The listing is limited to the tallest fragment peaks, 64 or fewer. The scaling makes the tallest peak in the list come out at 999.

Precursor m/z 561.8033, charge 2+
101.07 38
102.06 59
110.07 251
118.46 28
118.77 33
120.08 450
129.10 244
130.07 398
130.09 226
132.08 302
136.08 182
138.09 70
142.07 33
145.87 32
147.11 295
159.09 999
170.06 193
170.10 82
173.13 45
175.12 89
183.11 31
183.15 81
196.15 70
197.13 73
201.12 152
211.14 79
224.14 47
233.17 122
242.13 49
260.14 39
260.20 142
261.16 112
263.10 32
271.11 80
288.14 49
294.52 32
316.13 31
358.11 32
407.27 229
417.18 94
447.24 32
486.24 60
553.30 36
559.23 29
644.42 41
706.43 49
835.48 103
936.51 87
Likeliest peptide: WTQ(deam)WIFLK (0.99)
Mods: deamidation on Q3; Formula: C58H79N11O12; Monoisotopic mass: 1121.5910 Da; Matched intensity: 55%; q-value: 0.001; Protein match: Leucine--tRNA ligase (leuS, P36430); Neutral mass: 1121.592 Da; Residues the ladder does not order: W4-I5
Ions assigned: 120.08 = Imm-F; 129.10 = y1-H2O; 130.09 = y1-NH3; 147.11 = y1; 159.09 = Imm-W; 233.17 = int. IF-CO; 260.14 = a2; 260.20 = y2; 261.16 = int. IF; 288.14 = b2; 316.13 = int. Q(deam)W; 407.27 = y3; 417.18 = b3; 447.24 = int. WIF; 553.30 = precursor-NH3++; 706.43 = y5; 835.48 = y6; 936.51 = y7

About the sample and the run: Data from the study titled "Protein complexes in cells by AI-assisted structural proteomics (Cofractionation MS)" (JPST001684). The sample analysed here came from Bacillus subtilis subsp. subtilis str. 168. Proteolysis was carried out with trypsin. The instrument was Q Exactive.